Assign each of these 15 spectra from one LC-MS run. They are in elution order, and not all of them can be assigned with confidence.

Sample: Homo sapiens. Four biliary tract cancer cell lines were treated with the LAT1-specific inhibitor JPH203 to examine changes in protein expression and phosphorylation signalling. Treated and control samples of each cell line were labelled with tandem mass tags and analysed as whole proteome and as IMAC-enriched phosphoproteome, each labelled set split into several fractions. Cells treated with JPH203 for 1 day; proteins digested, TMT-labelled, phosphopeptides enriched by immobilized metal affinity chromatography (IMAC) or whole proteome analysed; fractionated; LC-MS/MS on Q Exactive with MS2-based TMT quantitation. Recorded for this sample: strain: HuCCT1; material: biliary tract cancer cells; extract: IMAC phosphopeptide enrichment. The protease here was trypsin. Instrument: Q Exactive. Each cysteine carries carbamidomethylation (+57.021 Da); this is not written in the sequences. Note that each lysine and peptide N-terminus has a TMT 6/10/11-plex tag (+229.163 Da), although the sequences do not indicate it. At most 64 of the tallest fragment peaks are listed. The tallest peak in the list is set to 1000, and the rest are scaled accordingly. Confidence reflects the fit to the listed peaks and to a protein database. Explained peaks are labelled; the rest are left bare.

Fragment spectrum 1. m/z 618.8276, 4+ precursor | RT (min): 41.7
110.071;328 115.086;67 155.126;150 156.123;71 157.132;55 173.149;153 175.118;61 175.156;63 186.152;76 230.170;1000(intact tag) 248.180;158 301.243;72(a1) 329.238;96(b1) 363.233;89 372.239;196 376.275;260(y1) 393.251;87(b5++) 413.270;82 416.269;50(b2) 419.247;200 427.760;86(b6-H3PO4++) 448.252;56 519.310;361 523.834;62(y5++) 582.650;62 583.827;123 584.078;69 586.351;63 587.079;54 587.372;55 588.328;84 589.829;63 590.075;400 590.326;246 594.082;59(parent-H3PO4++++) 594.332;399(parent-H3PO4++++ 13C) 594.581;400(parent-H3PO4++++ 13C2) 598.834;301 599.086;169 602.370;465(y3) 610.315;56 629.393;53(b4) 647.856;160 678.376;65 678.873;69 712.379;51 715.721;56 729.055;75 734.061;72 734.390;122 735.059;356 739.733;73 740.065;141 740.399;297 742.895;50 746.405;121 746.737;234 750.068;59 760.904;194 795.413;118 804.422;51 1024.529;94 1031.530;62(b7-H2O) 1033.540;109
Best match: VSGRRS[+79.9663]PESCSKPEK via the M+1 peak
Conf.: 0.75
Lower-ranked matches: none in contention

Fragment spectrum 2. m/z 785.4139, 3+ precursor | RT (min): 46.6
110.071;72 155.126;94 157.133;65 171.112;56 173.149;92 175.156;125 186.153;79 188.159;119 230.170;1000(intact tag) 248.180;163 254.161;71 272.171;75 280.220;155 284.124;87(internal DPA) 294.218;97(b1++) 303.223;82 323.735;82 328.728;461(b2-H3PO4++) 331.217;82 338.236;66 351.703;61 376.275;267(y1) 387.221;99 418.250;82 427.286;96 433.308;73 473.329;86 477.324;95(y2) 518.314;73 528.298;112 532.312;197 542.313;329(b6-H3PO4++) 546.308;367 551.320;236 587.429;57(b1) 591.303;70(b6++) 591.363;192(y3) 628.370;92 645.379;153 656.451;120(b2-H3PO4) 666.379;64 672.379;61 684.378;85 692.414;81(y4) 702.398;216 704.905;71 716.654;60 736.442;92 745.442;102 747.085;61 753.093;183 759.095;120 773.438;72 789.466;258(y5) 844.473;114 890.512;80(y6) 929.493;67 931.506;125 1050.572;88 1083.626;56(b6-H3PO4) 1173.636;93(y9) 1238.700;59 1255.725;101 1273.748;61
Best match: KS[+79.9663]PQSDPADTPTNTK
Conf.: 0.99
Lower-ranked matches: none in contention
Explained intensity: 40% | Residues whose order the peaks leave open: S2-D6, P7-D9

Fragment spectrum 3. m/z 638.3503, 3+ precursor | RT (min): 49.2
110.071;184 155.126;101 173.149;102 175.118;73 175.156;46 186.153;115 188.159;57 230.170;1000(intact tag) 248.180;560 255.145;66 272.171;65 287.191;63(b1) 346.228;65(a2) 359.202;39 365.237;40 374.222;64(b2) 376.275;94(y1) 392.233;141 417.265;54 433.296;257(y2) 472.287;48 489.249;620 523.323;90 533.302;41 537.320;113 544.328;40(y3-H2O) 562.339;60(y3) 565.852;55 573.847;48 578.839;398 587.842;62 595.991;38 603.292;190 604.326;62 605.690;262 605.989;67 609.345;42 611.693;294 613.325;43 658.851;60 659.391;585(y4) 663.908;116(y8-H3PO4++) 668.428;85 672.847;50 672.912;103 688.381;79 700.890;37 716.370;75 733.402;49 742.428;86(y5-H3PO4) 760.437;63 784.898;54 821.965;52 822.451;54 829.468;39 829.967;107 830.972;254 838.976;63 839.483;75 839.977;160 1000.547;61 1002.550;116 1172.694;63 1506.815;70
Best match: GSNNLKT[+79.9663]PEGK via the M+1 peak
Conf.: 0.55
Lower-ranked matches: GS[+79.9663]N[+0.9840]NLKTPEGK, 0.30; GS[+79.9663]NN[+0.9840]LKTPEGK, 0.10

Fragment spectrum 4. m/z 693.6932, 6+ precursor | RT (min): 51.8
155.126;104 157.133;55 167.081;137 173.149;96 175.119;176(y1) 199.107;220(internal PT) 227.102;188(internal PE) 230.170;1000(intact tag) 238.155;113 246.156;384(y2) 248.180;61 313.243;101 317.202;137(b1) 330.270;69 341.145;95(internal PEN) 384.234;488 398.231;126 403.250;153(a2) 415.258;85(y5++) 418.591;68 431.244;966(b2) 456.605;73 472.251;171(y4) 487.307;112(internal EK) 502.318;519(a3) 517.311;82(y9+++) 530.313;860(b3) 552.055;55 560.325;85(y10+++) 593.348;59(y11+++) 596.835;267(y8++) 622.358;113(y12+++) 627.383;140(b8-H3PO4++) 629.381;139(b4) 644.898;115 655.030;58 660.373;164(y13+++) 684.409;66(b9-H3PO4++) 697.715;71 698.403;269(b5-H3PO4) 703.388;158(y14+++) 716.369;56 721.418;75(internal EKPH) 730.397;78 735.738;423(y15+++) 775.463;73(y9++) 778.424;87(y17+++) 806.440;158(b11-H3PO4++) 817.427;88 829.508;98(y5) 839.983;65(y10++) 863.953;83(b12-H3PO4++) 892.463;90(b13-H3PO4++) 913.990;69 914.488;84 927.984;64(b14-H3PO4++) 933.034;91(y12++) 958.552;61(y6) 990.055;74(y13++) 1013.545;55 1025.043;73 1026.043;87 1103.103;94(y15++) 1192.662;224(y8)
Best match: SNVVS[+79.9663]PTKNEDN[+0.9840]GAPENSVEKPHEKPEAR
Conf.: 0.90
Lower-ranked matches: none in contention
Explained intensity: 78% | Residues whose order the peaks leave open: S5-N12, G13-A14, P22-H23, P26-E27

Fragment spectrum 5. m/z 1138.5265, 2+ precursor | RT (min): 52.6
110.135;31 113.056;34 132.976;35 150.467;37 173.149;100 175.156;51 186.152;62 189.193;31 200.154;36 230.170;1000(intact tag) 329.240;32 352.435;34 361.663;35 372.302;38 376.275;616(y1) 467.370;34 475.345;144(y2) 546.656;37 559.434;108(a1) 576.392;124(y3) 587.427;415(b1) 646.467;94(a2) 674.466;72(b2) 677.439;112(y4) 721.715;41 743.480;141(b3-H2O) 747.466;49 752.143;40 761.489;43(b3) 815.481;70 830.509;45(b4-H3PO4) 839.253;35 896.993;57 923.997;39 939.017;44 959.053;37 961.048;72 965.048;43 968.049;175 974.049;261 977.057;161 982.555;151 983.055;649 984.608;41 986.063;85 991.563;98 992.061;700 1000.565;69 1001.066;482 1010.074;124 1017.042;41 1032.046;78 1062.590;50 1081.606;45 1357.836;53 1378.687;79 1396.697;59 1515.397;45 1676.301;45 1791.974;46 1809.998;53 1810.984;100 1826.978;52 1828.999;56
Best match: KSSS[+79.9663]Y[+79.9663]SSSS[+79.9663]TTVK
Conf.: 0.10
Lower-ranked matches: KSSS[+79.9663]YS[+79.9663]SSS[+79.9663]TTVK, 0.05; KSSS[+79.9663]Y[+79.9663]S[+79.9663]SSSTTVK, 0.05; KSSS[+79.9663]Y[+79.9663]SSS[+79.9663]STTVK, 0.05
The fragments leave the site open.

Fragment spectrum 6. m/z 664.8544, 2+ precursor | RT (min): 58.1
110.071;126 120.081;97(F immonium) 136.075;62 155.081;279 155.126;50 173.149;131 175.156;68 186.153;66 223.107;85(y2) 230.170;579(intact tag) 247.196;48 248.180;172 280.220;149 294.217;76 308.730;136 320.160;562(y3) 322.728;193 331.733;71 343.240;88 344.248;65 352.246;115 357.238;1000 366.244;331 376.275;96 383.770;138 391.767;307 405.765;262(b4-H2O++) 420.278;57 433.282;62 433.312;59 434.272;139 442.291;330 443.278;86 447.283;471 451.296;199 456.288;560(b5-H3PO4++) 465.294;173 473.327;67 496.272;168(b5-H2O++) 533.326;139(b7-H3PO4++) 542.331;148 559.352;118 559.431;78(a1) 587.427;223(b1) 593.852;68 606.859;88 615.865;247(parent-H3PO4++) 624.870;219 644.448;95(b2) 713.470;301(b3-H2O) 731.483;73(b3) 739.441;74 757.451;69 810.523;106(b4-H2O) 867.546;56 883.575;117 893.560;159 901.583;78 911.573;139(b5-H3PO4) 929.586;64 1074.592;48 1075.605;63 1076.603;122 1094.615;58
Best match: KGSPT[+79.9663]PGF
Conf.: 0.55
Lower-ranked matches: KGS[+79.9663]PTPGF, 0.45
The fragments leave the site open.

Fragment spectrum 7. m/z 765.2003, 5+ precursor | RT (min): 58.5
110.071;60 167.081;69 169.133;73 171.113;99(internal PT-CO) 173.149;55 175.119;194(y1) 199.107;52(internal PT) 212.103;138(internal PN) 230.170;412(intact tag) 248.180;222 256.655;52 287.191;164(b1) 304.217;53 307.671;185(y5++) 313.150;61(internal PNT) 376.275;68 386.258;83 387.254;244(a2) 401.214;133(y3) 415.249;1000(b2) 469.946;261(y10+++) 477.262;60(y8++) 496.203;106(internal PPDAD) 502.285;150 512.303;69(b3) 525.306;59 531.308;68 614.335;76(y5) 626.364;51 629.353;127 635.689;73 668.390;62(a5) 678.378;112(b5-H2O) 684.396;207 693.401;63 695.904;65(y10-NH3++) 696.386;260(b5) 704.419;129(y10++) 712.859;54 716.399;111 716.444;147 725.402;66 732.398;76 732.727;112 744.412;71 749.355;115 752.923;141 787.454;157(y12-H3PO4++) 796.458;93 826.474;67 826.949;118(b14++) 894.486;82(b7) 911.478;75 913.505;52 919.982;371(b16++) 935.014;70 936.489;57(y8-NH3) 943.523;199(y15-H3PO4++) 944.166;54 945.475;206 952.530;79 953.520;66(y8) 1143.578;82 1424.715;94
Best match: GQPPSPTPVPRPPDADPNTPS[+79.9663]PKPLEGRPER
Conf.: 0.65
Lower-ranked matches: GQPPSPTPVPRPPDADPNT[+79.9663]PSPKPLEGRPER, 0.25
The fragments leave the site open.

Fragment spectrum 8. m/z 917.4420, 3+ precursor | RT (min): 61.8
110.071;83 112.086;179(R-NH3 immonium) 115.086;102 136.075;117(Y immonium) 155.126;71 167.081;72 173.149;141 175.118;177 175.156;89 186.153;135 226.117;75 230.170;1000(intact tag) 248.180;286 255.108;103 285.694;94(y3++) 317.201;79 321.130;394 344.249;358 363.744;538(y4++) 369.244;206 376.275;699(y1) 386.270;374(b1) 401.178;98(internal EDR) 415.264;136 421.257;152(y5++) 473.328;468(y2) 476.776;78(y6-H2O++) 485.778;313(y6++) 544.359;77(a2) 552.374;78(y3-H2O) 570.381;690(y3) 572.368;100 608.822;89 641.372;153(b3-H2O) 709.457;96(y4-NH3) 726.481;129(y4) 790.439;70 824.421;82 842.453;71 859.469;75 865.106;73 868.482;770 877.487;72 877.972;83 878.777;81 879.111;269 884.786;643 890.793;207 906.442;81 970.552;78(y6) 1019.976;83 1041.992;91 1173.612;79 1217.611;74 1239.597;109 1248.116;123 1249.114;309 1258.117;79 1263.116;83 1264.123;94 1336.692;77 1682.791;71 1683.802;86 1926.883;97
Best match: RWSAEVTS[+79.9663]STYSDEDRPPK via the M+1 peak
Conf.: 0.15
Lower-ranked matches: RWSAEVT[+79.9663]SSTYSDEDRPPK via the M+1 peak, 0.15; RWSAEVTSSTY[+79.9663]SDEDRPPK via the M+1 peak, 0.15; RWSAEVTSS[+79.9663]TYSDEDRPPK via the M+1 peak, 0.15
The fragments leave the site open.

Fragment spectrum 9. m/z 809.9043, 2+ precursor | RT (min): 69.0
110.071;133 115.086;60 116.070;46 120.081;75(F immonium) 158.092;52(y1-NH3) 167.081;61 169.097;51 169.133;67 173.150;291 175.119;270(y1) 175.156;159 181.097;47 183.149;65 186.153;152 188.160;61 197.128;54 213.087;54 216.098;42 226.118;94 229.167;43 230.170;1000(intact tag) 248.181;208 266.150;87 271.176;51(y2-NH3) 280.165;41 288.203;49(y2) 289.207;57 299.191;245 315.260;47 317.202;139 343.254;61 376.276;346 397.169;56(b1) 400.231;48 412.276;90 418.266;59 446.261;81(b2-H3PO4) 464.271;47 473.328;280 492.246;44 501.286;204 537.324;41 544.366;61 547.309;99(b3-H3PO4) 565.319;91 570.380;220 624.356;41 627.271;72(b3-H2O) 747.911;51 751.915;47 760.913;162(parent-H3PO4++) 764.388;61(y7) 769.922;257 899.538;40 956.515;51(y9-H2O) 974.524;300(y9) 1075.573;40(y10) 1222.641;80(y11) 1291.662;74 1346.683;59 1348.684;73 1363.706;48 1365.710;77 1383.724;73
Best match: S[+79.9663]FTPLSSSNTIR
Conf.: 0.95
Lower-ranked matches: none in contention
Explained intensity: 35% | Residues whose order the peaks leave open: P4-L5, S6-T10

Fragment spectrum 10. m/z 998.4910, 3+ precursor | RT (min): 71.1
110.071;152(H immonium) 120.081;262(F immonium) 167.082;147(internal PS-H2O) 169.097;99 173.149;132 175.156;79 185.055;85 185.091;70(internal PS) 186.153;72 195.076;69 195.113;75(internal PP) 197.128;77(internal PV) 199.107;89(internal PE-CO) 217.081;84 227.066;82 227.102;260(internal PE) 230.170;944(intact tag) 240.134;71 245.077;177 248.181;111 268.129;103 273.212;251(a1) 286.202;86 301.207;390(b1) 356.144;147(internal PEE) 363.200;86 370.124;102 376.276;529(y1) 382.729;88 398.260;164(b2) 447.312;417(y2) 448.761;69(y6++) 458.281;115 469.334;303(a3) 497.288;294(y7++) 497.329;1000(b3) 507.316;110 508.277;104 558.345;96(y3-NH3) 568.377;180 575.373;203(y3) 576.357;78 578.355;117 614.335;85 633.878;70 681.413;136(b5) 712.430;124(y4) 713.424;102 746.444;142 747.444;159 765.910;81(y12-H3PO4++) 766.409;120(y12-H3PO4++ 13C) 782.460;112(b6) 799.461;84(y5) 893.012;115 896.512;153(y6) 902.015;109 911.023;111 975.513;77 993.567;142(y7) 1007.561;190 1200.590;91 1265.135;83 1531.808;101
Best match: APVPSTCSSTFPEELS[+79.9663]PPSHQAK via the M+1 peak
Conf.: 0.90
Lower-ranked matches: none in contention
Explained intensity: 65% | Residues whose order the peaks leave open: P4-S5, C7-S16

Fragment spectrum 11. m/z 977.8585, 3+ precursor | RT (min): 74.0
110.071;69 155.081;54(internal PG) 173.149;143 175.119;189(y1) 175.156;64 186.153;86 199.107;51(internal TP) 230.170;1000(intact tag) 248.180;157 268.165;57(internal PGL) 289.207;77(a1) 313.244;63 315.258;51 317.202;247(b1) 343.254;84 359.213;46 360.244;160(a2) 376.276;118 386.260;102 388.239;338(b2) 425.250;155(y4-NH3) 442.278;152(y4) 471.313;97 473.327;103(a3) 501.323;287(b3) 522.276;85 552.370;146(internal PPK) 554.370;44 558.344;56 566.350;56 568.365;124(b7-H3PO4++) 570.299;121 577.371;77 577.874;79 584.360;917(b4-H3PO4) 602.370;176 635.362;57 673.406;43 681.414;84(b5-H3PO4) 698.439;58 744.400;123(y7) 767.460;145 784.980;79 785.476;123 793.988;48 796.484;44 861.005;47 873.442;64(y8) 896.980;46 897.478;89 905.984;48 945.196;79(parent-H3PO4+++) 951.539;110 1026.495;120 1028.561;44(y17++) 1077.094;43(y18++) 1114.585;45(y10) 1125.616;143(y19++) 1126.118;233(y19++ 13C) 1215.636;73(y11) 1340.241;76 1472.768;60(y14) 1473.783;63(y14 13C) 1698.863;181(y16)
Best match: SALT[+79.9663]PPKPESGLTLQESNTPGLR
Conf.: 0.99
Lower-ranked matches: none in contention
Explained intensity: 65% | Residues whose order the peaks leave open: P8-E9, S10-L12, L14-Q15, S17-T19, P20-L22

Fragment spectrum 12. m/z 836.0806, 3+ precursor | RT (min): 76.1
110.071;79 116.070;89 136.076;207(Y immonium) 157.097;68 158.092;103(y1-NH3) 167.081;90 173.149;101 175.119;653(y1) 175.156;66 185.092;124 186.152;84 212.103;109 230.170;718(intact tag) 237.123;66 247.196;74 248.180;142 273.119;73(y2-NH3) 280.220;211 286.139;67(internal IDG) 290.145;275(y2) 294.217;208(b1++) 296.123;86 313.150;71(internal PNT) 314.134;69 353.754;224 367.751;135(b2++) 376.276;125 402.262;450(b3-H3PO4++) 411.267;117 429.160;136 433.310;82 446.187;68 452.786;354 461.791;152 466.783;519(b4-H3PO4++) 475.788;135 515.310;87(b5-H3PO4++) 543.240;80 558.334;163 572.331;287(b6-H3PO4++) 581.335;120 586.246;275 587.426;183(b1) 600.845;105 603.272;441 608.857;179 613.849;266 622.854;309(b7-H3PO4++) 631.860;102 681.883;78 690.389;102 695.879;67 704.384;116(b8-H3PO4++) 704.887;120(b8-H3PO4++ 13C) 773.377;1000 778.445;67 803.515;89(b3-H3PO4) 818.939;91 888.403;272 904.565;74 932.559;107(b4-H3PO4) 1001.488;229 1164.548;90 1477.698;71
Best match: KFS[+79.9663]EPNTYIDGLPSQDR via the M+1 peak
Conf.: 0.80
Lower-ranked matches: none in contention

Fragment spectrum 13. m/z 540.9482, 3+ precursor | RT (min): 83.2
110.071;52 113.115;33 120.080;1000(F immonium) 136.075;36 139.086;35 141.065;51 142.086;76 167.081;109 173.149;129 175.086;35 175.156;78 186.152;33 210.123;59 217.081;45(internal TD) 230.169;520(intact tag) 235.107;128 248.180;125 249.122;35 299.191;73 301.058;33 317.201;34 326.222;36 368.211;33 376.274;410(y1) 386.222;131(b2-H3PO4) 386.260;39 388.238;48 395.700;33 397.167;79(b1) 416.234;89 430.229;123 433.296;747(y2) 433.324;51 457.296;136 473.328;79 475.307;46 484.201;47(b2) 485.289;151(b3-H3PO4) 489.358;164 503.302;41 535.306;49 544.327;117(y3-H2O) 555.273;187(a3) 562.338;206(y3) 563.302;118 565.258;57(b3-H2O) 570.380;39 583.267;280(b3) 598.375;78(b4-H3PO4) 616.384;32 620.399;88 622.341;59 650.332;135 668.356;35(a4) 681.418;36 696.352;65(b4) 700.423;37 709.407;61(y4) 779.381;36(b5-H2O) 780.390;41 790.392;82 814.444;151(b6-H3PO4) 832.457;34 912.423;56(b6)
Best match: S[+79.9663]SVLTDFEGK
Conf.: 0.80
Lower-ranked matches: SS[+79.9663]VLTDFEGK, 0.20
The fragments leave the site open.

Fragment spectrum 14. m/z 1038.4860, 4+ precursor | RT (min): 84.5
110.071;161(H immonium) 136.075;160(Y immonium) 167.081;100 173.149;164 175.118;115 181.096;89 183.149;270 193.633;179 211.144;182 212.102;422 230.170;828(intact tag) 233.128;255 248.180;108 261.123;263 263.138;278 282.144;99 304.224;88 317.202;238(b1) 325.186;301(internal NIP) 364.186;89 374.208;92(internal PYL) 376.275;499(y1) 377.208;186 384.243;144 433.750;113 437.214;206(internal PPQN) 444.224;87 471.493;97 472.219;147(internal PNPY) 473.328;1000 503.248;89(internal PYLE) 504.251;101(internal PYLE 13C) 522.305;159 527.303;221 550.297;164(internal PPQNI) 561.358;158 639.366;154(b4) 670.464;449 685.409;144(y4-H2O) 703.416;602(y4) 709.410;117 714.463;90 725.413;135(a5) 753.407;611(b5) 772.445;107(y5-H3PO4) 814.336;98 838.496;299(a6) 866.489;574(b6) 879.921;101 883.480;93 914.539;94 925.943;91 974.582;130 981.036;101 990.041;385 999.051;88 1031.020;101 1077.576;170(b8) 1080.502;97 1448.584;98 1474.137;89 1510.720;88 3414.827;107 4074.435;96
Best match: SPPQNIPNPYLEDTVPINVCGGHS[+79.9663]QQQS[+79.9663]PTEK via the M+1 peak
Conf.: 0.45
Lower-ranked matches: SPPQNIPNPY[+79.9663]LEDTVPINVCGGHSQQQS[+79.9663]PTEK via the M+1 peak, 0.30; SPPQNIPNPYLEDT[+79.9663]VPINVCGGHSQQQS[+79.9663]PTEK via the M+1 peak, 0.15
The fragments leave the site open.

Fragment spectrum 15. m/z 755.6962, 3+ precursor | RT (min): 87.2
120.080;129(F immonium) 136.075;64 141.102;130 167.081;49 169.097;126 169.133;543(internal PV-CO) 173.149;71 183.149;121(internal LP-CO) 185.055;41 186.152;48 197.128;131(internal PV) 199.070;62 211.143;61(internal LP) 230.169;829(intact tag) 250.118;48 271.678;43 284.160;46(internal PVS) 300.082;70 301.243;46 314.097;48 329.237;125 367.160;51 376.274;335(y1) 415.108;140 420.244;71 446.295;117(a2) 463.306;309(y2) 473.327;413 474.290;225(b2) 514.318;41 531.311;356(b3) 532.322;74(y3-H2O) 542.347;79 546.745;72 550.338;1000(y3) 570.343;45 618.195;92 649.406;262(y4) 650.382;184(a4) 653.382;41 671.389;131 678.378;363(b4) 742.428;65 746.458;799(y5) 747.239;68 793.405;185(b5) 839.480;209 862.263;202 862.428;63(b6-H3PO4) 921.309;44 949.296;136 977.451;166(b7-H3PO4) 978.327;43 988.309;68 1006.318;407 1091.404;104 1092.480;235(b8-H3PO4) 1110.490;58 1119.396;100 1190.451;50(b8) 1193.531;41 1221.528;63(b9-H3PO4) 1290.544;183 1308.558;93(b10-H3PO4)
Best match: PFGFDS[+79.9663]DDESLPVSSK
Conf.: 0.99
Lower-ranked matches: none in contention
Explained intensity: 63% | Residues whose order the peaks leave open: P1-F2, S6-D8, E9-L11